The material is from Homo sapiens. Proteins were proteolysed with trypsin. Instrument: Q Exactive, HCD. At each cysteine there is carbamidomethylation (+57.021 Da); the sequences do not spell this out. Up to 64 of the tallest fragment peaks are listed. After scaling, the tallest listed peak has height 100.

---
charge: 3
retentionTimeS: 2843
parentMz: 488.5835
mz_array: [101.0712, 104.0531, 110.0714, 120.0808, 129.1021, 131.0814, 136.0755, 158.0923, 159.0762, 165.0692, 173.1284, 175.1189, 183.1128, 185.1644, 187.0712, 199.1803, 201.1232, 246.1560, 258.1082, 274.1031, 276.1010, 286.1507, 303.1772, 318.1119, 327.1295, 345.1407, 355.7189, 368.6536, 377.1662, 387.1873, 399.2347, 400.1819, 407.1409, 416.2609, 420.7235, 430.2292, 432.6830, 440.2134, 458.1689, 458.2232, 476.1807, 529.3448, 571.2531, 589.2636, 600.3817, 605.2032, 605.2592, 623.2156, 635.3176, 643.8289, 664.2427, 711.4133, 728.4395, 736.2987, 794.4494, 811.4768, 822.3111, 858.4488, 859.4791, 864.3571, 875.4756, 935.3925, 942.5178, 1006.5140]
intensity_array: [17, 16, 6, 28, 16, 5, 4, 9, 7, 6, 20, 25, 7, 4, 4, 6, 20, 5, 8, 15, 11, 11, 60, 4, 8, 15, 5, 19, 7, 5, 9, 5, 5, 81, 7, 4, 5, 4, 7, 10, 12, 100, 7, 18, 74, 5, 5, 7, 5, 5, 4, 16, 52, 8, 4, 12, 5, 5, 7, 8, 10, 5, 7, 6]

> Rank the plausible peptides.
ISADAMM[Oxidation]QALLGAR (high, 95%) / ISADAM[Oxidation]MQALLGAR (very low, 5%)
Too few site-determining ions to place the modification firmly.

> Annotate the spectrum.
y_5	529.3448
y_4	416.2609
y_6	600.3817
y_3	303.1772
y_7	728.4395
y_1	175.1189
a_2	173.1284
b_2	201.1232
b_6	589.2636
immonium Q	101.0712
y_7-NH3	711.4133
immonium M	104.0531
SADA internal	345.1407
SAD internal	274.1031
y_8-CH4SO	811.4768
y_3-NH3	286.1507
M[Oxidation]Q internal	276.1010
b_5	458.2232
y_8	875.4756
y_4-NH3	399.2347
y_1-NH3	158.0923
b_7	736.2987
b_8	864.3571
ADA internal	258.1082
y_9-CH4SO	942.5178
b_2-H2O	183.1128
SA internal	159.0762
b_6-H2O	571.2531
y_9	1006.5140
SA-CO internal	131.0814
b_9	935.3925
y_8-NH3	858.4488
b_4	387.1873
y_2	246.1560
MM[Oxidation]Q internal	407.1409
a_5	430.2292
AD internal	187.0712
b_5-H2O	440.2134
DAM internal	318.1119

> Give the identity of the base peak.
The annotation at m/z 529.3448 is y_5, which stands for the last 5 residues (LLGAR), charge 1+.